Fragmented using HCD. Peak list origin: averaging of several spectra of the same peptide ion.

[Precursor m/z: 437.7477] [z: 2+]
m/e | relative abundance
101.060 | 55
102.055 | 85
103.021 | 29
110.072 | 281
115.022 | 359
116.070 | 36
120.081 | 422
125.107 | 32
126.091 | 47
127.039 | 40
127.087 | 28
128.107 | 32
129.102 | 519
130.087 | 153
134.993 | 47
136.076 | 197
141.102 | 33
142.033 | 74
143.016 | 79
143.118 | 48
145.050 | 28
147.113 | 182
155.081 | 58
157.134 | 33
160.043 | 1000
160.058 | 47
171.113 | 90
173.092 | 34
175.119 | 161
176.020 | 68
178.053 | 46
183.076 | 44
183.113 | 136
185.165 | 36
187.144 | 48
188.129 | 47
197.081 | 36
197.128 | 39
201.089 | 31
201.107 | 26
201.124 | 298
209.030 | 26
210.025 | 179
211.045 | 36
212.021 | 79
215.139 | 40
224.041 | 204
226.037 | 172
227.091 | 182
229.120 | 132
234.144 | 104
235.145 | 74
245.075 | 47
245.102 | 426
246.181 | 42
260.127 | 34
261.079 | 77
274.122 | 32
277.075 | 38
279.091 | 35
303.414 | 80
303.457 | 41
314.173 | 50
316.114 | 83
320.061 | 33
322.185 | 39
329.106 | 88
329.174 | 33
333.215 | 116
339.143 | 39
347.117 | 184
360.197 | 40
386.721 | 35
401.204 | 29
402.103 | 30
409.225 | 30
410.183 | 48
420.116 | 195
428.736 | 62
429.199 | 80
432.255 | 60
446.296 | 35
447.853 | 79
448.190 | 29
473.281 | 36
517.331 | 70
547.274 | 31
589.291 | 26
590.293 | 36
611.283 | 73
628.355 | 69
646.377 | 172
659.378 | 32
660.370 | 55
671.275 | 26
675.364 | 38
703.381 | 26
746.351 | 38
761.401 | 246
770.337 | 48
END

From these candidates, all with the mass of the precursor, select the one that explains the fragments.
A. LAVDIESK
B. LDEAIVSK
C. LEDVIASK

Which one? B, LDEAIVSK.

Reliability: high, 99%
Identified fragments: y1-H2O (129.102), a2 (201.124), y7 (761.401), y1 (147.113), y6 (646.377), y1-NH3 (130.087), b2 (229.120), y3 (333.215), y2 (234.144), imm E (102.055), b4 (429.199), y5 (517.331), y6-H2O (628.355), precursor-H2O++ (428.736), y4-NH3++ (215.139), y4 (446.296), a4 (401.204)